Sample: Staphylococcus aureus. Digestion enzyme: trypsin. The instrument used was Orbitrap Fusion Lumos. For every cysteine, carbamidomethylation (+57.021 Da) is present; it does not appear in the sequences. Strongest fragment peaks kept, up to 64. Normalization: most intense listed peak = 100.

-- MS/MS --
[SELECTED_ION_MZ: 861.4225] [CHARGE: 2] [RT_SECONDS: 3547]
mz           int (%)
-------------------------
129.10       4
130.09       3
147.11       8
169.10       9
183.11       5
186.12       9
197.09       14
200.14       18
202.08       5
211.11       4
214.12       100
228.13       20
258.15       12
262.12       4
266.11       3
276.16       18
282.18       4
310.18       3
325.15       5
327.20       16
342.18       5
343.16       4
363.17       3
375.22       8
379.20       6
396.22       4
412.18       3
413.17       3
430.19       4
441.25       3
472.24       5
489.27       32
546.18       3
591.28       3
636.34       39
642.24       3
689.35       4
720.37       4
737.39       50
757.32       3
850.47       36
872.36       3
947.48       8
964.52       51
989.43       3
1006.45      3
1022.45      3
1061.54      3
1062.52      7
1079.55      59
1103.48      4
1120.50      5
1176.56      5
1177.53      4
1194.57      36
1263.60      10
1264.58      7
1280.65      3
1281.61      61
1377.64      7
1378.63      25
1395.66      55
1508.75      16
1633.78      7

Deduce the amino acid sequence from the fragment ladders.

The precursor appears at m/z 861.4225 with charge 2+; its neutral mass is 1720.830 Da.

Beginning at water plus a proton (19.018), read the y ions from the C-terminus:
y1 147.11: +128.09 = K
y2 276.16: +129.05 = E
y3 375.22: +99.06 = V
y4 489.27: +114.05 = N
y5 636.34: +147.07 = F
y6 737.39: +101.05 = T
y7 850.47: +113.08 = L/I
y8 964.52: +114.05 = N
y9 1079.55: +115.03 = perhaps D
y10 1194.57: +115.02 = D
y11 1281.61: +87.04 = S
y12 1395.66: +114.05 = N
y13 1508.75: +113.09 = L/I
MH+ - last y ion: 213.09 = a gap, not read here

The b series is read from the N-terminus and starts from a proton (1.007):
b2 214.12: +213.11 = perhaps G + R, or N + V (order unknown)
b3 327.20: +113.08 = L/I
b4 441.25: +114.05 = N
b 872.36: +431.11 = a gap, not read here

Result: [213.11 Da]LNSD[115.03 Da]NLTFNVEK, incomplete where a mass is shown. Leu and Ile weigh the same, so both are written L.

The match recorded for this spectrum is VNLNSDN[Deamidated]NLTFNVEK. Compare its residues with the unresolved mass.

VN accounts for the 213.11 gap (calc. 213.111).
N[Deamidated] accounts for the 115.03 gap (calc. 115.027).
The whole peptide comes to 1720.827 Da, against 1720.830 measured.

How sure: 95%
Fragment assignments: y1-18 = 129.10 | y1-17 = 130.09 | y1 = 147.11 | a2 = 186.12 | b2-17 = 197.09 | int. NL-28 = 200.14 | int. NS = 202.08 | b2 = 214.12 | int. NL = 228.13 | y2-18 = 258.15 | int. FN = 262.12 | y2 = 276.16 | b3-17 = 310.18 | b3 = 327.20 | int. NLN = 342.18 | int. N[Deamidated]NL = 343.16 | int. TFN = 363.17 | y3 = 375.22 | int. LNSD = 430.19 | b4 = 441.25 | y4-17 = 472.24 | y4 = 489.27 | y5 = 636.34 | y6-17 = 720.37 | y6 = 737.39 | y7 = 850.47 | b8 = 872.36 | y8-17 = 947.48 | y8 = 964.52 | y9-18 = 1061.54 | y9-17 = 1062.52 | y9 = 1079.55 | y10-18 = 1176.56 | y10-17 = 1177.53 | y10 = 1194.57 | y11-18 = 1263.60 | y11-17 = 1264.58 | y11 = 1281.61 | y12-18 = 1377.64 | y12-17 = 1378.63 | y12 = 1395.66 | y13 = 1508.75